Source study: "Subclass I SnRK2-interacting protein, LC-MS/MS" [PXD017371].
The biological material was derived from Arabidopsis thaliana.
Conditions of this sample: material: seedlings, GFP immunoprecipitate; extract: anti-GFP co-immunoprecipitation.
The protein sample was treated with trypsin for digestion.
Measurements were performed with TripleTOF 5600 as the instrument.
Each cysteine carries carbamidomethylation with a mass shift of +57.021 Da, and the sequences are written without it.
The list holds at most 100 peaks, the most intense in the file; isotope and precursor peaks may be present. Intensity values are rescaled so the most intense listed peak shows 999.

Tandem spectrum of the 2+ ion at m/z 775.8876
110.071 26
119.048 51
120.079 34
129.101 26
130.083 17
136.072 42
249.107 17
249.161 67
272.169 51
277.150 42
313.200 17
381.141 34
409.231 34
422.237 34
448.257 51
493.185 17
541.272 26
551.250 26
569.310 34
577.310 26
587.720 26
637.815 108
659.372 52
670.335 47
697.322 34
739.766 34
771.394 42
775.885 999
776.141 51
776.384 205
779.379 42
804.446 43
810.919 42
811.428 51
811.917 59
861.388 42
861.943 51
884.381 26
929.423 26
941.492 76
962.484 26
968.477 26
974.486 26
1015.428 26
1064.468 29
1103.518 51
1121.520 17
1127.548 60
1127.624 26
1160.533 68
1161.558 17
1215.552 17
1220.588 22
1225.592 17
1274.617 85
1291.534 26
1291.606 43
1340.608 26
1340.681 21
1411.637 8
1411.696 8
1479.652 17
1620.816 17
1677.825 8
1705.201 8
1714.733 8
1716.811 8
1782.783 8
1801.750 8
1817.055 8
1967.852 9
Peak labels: 448.26 is y4, 577.31 is y5, 941.49 is y8, 1127.55 is y10, 1274.62 is y11, 637.82 is y11^2, 277.15 is b2, 861.39 is b7, 974.49 is b8, 1103.52 is b9, 1160.53 is b10, 129.10 is y1-H2O, 249.16 is a2, 775.89 is precursor^2, 110.07 is imm. H, 120.08 is imm. F, 776.38 is precursor^2+i
Best match: LYFGEHNIEGMLK
Confidence in the match: confident
Also possible: none close
PTMs: none; Formula: C71H107N17O20S; Bonds covered: 7 of 12; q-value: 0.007; Neutral mass: 1549.761 Da